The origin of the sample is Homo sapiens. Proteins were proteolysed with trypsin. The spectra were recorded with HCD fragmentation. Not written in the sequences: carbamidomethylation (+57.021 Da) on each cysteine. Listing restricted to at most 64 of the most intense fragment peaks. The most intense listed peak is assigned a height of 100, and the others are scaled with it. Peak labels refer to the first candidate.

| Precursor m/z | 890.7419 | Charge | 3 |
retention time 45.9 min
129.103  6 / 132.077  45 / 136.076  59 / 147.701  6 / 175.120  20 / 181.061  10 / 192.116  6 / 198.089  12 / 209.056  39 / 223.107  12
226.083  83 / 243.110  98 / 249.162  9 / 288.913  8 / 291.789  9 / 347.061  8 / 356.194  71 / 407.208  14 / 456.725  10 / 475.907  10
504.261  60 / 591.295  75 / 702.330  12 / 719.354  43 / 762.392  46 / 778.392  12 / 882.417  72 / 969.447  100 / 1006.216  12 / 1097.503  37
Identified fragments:
* 969.447 = y(8)
* 243.110 = b(2)
* 226.083 = b(2)-NH3
* 591.295 = y(5)
* 882.417 = y(7)
* 356.194 = b(3)
* 504.261 = y(4)
* 136.076 = Y immonium
* 762.392 = b(6)
* 719.354 = y(6)
* 1097.503 = y(9)
* 175.120 = y(1)
* 407.208 = y(3)
* 702.330 = y(6)-NH3
Leading candidate: NQLYSRPGYENSYQSYQSPTMR with an M+1 precursor [high]
Modified residues: none
Bond coverage: 11 of 21
Organism: Homo sapiens
Order taken from the database: N1-Q2, Y4-R6, P7-Y13, T20-M21